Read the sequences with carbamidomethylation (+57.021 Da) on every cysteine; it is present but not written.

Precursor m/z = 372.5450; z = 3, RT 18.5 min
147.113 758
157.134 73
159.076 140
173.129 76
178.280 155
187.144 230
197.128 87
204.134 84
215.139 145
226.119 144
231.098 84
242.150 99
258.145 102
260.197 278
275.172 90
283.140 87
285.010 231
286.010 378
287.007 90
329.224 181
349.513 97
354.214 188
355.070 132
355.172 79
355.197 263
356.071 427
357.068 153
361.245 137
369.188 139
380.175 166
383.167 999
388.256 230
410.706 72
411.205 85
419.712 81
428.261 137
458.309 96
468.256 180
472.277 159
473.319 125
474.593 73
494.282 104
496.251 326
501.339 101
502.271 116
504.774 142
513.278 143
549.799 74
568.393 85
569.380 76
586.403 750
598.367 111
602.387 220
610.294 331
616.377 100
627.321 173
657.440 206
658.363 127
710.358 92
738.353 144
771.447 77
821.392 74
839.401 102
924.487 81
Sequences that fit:
1. QDRLNQTLK, probability 75%
2. QDRINQTIK, probability 25%
Measured neutral mass: 1114.613 Da
Fragment matches (best match):
y1 147.113
y2 260.197
y3 361.245
y8++ 494.282
b4 513.278
b5 627.321
y4-NH3 472.277
y7-NH3++ 428.261
b3-NH3 383.167
b4-NH3 496.251
b5-NH3 610.294
b6-NH3 738.353
b6-H2O++ 369.188
b7-NH3 839.401
b7-H2O++ 419.712

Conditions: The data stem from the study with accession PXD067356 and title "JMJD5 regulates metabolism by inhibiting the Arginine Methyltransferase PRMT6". Organisms in this study: Homo sapiens and Mus musculus. Sample conditions: genotype: JMJD5 wild type. Digestion protease: trypsin. Instrument = Orbitrap Fusion Lumos; fragmentation = HCD.